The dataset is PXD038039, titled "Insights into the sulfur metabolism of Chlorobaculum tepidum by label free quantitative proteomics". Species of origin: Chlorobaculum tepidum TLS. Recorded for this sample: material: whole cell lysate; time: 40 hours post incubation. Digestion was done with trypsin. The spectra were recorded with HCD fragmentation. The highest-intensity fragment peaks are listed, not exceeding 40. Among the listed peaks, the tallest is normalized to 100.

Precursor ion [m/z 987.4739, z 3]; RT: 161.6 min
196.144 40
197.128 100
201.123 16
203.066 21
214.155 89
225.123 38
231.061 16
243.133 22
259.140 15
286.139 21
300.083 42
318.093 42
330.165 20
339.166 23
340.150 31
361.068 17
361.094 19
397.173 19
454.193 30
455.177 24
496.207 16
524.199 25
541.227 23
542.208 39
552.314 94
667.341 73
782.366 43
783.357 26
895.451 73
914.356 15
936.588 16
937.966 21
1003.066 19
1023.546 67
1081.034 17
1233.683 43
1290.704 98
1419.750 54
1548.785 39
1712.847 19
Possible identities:
1) QIDDSLELGDYYEEGPIKLDDYLTR [probable]
Error: +0.8 ppm | Share of listed intensity explained: 78% | Cleavages seen: 10 of 24 | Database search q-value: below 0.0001 | Protein: Transcription termination/antitermination protein NusA (nusA, Q8KFT2) | Location: 103-127
Peaks accounted for: {"y4": 552.31, "y5": 667.34, "y6": 782.37, "y7": 895.45, "y8": 1023.55, "y10": 1233.68, "y11": 1290.70, "y12": 1419.75, "y13": 1548.79, "y15^2+": 937.97, "y2-NH3": 259.14, "b2-NH3": 225.12, "b3-H2O": 339.17, "b3-NH3": 340.15, "b4-H2O": 454.19, "b4-NH3": 455.18, "b5-H2O": 541.23, "b5-NH3": 542.21, "b7-H2O": 783.36, "a2": 214.16, "internal SL": 201.12, "internal DS": 203.07, "internal DD": 231.06, "internal LE": 243.13, "internal LGD": 286.14, "internal DDS-H2O": 300.08, "internal DDS": 318.09, "internal SLE": 330.17}